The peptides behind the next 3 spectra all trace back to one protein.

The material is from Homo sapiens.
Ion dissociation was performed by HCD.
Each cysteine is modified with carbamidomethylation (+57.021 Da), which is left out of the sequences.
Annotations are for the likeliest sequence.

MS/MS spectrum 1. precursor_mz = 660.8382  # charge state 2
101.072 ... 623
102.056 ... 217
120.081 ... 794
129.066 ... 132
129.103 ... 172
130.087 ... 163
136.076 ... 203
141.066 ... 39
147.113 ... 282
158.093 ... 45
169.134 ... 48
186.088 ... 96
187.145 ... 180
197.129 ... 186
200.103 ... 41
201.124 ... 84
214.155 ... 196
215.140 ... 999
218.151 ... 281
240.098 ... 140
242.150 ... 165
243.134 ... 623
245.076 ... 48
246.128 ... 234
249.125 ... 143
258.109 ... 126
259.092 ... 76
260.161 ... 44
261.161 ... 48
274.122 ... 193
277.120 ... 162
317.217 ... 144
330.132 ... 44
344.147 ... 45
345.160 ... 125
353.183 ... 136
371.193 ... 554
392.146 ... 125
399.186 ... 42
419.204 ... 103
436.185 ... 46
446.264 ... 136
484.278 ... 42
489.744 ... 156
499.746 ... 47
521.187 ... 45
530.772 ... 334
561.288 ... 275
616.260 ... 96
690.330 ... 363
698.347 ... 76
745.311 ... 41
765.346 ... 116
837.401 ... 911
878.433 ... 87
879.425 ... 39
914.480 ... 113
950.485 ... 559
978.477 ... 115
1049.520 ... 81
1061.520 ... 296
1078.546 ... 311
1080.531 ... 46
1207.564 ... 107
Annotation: 147.113 -> y1; 218.151 -> y2; 317.217 -> y3; 446.264 -> y4; 561.288 -> y5; 690.330 -> y6; 837.401 -> y7; 419.204 -> y7^2+; 950.485 -> y8; 1078.546 -> y9; 243.134 -> b2; 371.193 -> b3; 484.278 -> b4; 129.103 -> y1-18; 130.087 -> y1-17; 201.124 -> y2-17; 1061.520 -> y9-17; 530.772 -> y9-18^2+; 353.183 -> b3-18; 215.140 -> a2; 214.155 -> internal QL-28; 240.098 -> internal EQ-18; 242.150 -> internal QL; 245.076 -> internal Q[+0.9840]D; 249.125 -> internal FQ[+0.9840]-28; 258.109 -> internal EQ; 261.161 -> internal LF; 277.120 -> internal FQ[+0.9840]; 344.147 -> internal DEV; 392.146 -> internal FQ[+0.9840]D; 521.187 -> internal FQ[+0.9840]DE; 101.072 -> Imm-Q; 102.056 -> Imm-E; 120.081 -> Imm-F
Candidate: LEQLFQ[+0.9840]DEVAK
Posterior probability: 99%
Other candidates: none

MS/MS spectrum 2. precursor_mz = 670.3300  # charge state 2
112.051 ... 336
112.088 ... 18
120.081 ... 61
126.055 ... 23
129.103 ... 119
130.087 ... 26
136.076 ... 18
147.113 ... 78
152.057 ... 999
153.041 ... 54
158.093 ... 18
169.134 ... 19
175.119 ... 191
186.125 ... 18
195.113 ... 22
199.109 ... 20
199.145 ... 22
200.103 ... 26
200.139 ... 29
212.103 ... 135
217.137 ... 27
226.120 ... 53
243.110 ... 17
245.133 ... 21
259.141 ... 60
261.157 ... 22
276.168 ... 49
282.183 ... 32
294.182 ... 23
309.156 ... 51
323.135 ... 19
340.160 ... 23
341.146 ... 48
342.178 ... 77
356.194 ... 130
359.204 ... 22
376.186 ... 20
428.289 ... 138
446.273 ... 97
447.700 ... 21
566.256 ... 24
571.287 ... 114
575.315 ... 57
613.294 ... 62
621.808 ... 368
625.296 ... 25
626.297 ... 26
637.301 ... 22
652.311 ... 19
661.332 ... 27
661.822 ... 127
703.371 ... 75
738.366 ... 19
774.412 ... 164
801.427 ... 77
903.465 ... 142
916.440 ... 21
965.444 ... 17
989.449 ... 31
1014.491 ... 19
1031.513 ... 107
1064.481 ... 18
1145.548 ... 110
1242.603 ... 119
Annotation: 175.119 -> y1; 276.168 -> y2; 446.273 -> y4; 575.315 -> y5; 703.371 -> y6; 774.412 -> y7; 903.465 -> y8; 1031.513 -> y9; 1145.548 -> y10; 1242.603 -> y11; 621.808 -> y11^2+; 195.113 -> b2; 309.156 -> b3; 566.256 -> b5; 637.301 -> b6; 965.444 -> b9; 158.093 -> y1-17; 259.141 -> y2-17; 1014.491 -> y9-17; 613.294 -> y11-17^2+; 661.332 -> precursor-18^2+; 661.822 -> precursor-17^2+; 340.160 -> internal PNQ; 112.088 -> Imm-R-17
Candidate: PPNQEAQEAVTR
Posterior probability: 99%
Other candidates: none

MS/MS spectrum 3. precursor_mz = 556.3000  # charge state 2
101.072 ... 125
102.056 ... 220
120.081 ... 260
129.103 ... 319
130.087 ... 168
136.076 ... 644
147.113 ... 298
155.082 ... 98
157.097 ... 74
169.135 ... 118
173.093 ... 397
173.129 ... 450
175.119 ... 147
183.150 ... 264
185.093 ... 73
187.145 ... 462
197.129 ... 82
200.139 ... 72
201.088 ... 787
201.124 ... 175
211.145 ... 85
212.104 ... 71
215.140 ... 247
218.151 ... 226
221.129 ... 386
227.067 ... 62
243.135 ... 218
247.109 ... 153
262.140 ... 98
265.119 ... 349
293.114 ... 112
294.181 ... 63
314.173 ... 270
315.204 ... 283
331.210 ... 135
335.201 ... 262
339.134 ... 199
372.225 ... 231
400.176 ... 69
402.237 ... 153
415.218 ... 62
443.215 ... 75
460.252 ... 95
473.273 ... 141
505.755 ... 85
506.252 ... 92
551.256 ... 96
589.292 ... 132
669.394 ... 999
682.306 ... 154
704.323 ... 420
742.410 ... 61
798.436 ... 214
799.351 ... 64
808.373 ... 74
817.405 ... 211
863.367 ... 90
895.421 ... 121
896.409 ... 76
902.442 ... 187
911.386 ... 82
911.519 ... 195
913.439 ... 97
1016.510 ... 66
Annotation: 147.113 -> y1; 218.151 -> y2; 315.204 -> y3; 402.237 -> y4; 473.273 -> y5; 669.394 -> y7; 335.201 -> y7^2+; 798.436 -> y8; 911.519 -> y9; 201.088 -> b2; 314.173 -> b3; 443.215 -> b4; 129.103 -> y1-18; 130.087 -> y1-17; 200.139 -> y2-18; 201.124 -> y2-17; 173.093 -> a2; 415.218 -> a4; 102.056 -> Imm-E
Candidate: AQ[+0.9840]LEPVASPAK
Posterior probability: 99%
Other candidates: none

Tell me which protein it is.
Plectin (PLEC, Q15149).